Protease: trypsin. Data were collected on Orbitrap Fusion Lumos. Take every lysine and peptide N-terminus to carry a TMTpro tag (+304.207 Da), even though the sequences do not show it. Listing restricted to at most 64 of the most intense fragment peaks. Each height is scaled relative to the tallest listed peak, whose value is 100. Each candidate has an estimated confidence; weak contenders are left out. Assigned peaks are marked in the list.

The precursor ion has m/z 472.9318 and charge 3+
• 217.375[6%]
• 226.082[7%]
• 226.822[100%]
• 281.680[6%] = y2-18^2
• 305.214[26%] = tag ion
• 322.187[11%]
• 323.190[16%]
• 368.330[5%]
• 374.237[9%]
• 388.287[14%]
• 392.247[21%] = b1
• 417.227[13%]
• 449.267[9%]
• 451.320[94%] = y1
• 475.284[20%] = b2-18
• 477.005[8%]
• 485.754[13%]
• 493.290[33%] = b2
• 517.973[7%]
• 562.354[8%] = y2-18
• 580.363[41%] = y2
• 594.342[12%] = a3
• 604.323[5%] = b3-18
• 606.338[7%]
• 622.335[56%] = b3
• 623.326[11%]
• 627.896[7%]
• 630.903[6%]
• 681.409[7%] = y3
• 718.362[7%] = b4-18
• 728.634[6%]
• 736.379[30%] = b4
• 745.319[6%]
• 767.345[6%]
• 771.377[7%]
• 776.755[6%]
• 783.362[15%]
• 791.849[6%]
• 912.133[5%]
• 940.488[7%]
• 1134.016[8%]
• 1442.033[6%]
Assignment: STENTEK
Conf.: 99%
PTMs: only the fixed ones
Formula: C47[13C]14H103N11[15N]4O22
Calculated mass: 1415.7753 Da
Error: -1.2 ppm
Cleavages seen: 6 of 6
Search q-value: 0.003
Residues whose order the peaks leave open: none